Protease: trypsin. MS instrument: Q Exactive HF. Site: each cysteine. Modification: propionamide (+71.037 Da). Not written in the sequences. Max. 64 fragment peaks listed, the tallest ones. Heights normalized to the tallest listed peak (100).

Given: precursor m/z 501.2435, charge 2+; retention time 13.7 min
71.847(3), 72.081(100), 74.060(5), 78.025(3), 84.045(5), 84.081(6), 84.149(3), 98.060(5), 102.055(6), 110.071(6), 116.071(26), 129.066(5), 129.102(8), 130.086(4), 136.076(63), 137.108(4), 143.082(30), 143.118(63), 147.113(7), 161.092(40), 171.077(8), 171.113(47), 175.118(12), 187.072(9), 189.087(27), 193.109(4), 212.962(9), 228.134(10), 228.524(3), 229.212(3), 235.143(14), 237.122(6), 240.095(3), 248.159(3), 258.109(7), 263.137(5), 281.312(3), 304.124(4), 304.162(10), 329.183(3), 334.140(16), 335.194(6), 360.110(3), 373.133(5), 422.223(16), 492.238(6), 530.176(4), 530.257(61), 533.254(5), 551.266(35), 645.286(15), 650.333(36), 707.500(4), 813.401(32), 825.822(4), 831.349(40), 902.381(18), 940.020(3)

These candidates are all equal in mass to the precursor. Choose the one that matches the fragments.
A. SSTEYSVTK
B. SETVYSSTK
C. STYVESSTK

Answer: C, STYVESSTK.

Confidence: almost certain, 99%
Peak assignments: [(72.081, "imm V"), (74.060, "imm T"), (84.045, "imm E-H2O"), (84.081, "imm K-NH3"), (102.055, "imm E"), (129.102, "y1-H2O"), (130.086, "y1-NH3"), (136.076, "imm Y"), (147.113, "y1"), (161.092, "a2"), (171.077, "b2-H2O"), (189.087, "b2"), (235.143, "int YV-CO"), (248.159, "y2"), (263.137, "int YV"), (334.140, "b3-H2O"), (335.194, "y3"), (422.223, "y4"), (492.238, "p-H2O²⁺"), (533.254, "y5-H2O"), (551.266, "y5"), (650.333, "y6"), (813.401, "y7")]
Likely also present: VAGEDPEER, charge 2, m/z 501.23; its peaks: b2 171.113, y1 175.118, b3 228.134, y2 304.162, y4 530.257, y5 645.286, y7 831.349, y8 902.381